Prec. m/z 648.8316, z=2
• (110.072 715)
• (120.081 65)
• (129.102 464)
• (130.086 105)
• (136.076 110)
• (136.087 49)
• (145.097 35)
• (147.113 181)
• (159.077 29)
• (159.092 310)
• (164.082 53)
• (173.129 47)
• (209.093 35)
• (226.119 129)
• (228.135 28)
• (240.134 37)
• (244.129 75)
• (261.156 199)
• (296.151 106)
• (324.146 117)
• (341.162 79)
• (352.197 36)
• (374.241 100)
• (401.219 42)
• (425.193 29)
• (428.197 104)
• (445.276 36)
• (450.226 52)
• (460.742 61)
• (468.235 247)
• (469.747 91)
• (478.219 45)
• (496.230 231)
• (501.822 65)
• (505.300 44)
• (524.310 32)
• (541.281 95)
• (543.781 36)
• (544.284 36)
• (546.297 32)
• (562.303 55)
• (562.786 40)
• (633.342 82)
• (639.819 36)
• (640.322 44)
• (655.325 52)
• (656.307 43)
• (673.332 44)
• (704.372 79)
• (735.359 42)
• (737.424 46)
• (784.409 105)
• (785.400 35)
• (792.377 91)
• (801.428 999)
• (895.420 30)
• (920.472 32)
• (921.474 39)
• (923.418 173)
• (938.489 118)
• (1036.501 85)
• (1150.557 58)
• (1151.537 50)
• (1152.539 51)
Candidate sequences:
1. ATWHPAAGMLNK (very strong, 99%)
Modifications: none | Share of listed intensity explained: 80% | Backbone bonds with an ion: 10 of 11
Peak assignments:
m/z 801.428: y8
m/z 110.072: imm(H)
m/z 129.102: y1-H2O
m/z 159.092: imm(W)
m/z 468.235: a4
m/z 496.230: b4
m/z 261.156: y2
m/z 147.113: y1
m/z 923.418: b9
m/z 938.489: y9
m/z 324.146: int. WH
m/z 296.151: int. WH-CO
m/z 130.086: y1-NH3
m/z 784.409: y8-NH3
m/z 428.197: int. PAAGM
m/z 374.241: y3
m/z 541.281: int. PAAGML
m/z 792.377: b8
m/z 469.747: y9²⁺
m/z 1036.501: b10
m/z 633.342: y6
m/z 704.372: y7
m/z 341.162: b3-H2O
m/z 244.129: y2-NH3
m/z 1150.557: b11
m/z 562.303: y5
m/z 478.219: b4-H2O
m/z 640.322: parent-NH3²⁺
m/z 401.219: y8²⁺
m/z 735.359: b7
m/z 562.786: y10²⁺
m/z 240.134: int. PAA
m/z 639.819: parent-H2O²⁺
m/z 145.097: a2
m/z 895.420: a9
m/z 425.193: int. TWH
m/z 228.135: int. LN

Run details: Organism(s): Homo sapiens. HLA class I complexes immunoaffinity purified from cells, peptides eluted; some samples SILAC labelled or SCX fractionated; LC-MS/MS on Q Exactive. Sample details: strain: SUP-B15; material: cells; extract: HLA class I bound peptides (immunoprecipitation); method: Q Exactive. Spectra were acquired by HCD fragmentation.